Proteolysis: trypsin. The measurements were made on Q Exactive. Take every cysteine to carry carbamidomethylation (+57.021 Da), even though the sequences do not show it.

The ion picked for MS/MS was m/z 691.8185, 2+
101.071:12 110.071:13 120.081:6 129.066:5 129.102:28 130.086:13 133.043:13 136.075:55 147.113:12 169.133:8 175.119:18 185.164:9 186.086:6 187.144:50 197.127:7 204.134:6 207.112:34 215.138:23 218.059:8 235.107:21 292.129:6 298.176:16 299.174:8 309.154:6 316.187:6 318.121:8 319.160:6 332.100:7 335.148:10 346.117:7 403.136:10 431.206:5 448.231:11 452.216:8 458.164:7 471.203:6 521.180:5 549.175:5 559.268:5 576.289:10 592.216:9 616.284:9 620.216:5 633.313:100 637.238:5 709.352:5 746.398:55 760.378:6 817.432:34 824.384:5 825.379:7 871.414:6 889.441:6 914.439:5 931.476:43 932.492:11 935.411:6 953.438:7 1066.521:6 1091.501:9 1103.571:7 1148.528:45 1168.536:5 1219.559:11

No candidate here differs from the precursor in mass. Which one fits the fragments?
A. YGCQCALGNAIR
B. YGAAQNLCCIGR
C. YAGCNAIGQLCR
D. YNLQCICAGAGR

C; YAGCNAIGQLCR. Matches among the b and y ions: 2 for A, 4 for B, 15 for C and 2 for D.

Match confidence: 0.99
Peaks accounted for: y1 at 175.119, y2 at 335.148, y3 at 448.231, y4 at 576.289, y5 at 633.313, y6 at 746.398, y7 at 817.432, y8 at 931.476, y9 at 1091.501, y10 at 1148.528, y11 at 1219.559, b2 at 235.107, b3 at 292.129, b6 at 637.238, b9 at 935.411, y2-17 at 318.121, y3-17 at 431.206, y4-17 at 559.268, y5-17 at 616.284, y8-17 at 914.439, b5-17 at 549.175, b6-17 at 620.216, a2 at 207.112, internal AG at 129.066, internal NA at 186.086, internal GC at 218.059, internal GCN at 332.100, internal CNA at 346.117, internal AGCN at 403.136, imm. Q at 101.071, imm. C(cam) at 133.043, imm. Y at 136.075